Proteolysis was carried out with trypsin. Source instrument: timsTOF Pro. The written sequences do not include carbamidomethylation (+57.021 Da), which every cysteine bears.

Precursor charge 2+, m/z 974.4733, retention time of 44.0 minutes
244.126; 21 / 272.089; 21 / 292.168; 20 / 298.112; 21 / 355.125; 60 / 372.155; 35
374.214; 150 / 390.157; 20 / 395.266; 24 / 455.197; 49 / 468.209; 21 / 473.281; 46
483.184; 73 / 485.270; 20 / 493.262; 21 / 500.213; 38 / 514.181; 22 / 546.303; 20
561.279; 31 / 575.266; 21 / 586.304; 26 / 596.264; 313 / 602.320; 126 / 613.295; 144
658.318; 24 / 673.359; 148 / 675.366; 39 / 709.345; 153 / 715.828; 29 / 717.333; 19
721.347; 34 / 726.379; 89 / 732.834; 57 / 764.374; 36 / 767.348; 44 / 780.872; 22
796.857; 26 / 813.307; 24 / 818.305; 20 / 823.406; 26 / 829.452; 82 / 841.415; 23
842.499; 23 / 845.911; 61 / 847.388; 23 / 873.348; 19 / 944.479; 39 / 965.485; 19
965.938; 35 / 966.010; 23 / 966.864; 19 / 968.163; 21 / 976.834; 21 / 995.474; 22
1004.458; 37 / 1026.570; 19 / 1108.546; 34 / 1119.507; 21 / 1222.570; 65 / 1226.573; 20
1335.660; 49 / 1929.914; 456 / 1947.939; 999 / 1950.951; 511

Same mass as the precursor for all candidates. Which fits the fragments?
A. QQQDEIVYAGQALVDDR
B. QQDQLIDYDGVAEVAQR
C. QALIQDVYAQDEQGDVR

Option B, QQDQLIDYDGVAEVAQR.

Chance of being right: 99%
Annotated peaks: 355.125: b_3-NH3; 372.155: b_3; 374.214: y_3; 473.281: y_4; 483.184: b_4-NH3; 500.213: b_4; 596.264: b_5-NH3; 602.320: y_5; 613.295: b_5; 673.359: y_6; 709.345: b_6-NH3; 726.379: b_6; 823.406: b_7-H2O; 829.452: y_8; 841.415: b_7; 944.479: y_9; 965.485: p-H2O^2; 1004.458: b_8; 1119.507: b_9; 1222.570: y_11; 1335.660: y_12; 1947.939: p